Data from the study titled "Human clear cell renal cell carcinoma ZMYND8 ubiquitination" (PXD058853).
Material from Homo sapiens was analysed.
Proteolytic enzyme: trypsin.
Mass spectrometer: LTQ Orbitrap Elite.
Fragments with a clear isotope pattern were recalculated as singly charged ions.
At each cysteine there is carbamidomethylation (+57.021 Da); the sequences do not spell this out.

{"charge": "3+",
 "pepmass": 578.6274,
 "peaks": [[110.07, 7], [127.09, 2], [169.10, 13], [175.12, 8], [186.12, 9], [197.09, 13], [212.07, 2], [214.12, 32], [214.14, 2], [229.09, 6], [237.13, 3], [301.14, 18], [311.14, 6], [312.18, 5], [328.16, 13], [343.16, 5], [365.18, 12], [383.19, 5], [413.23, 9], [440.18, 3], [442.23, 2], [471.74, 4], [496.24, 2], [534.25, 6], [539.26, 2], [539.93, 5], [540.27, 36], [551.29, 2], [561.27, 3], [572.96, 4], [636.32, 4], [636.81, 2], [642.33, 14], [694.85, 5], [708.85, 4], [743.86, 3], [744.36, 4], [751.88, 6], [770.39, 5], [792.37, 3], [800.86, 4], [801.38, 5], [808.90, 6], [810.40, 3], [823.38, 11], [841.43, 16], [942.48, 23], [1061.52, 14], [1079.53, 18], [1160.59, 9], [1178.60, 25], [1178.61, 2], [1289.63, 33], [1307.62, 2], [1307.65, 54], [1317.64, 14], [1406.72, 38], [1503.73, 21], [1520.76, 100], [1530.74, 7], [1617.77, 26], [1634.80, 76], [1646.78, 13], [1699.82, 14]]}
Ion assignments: y1 +R at 175.12 | y2 +H at 312.18 | y3 +T at 413.23 | y5 +TQ at 642.33 | y6 +Q at 770.39 | y7 +A at 841.43 | y8 +T at 942.48 | y8^2+ at 471.74 | y9 +H at 1079.53 | y9^2+ at 540.27 | y10 +V at 1178.60 | y11 +E at 1307.65 | y12 +V at 1406.72 | y13 +N at 1520.76 | y14 +N at 1634.80 | b2 +VN at 214.12 | b3 +N at 328.16 | y9-18 at 1061.52 | y10-18 at 1160.59 | y11-18 at 1289.63 | y12-18^2+ at 694.85 | y13-17 at 1503.73 | y13-18^2+ at 751.88 | y14-17 at 1617.77 | y14-18^2+ at 808.90 | b2-17 at 197.09 | b3-17 at 311.14 | a2 at 186.12 | NN internal at 229.09 | VH internal at 237.13 | NVE internal at 343.16 | NVEV internal at 442.23 | Imm-H at 110.07
Peptide: VNNVEVHTAQTQTHR 99%
Elemental formula: C71H116N26O25
Calculated mass: 1732.8605 Da
Mass error: -0.1 ppm
Explained intensity: 79%
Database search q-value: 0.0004
Specificity: one end was not made by the enzyme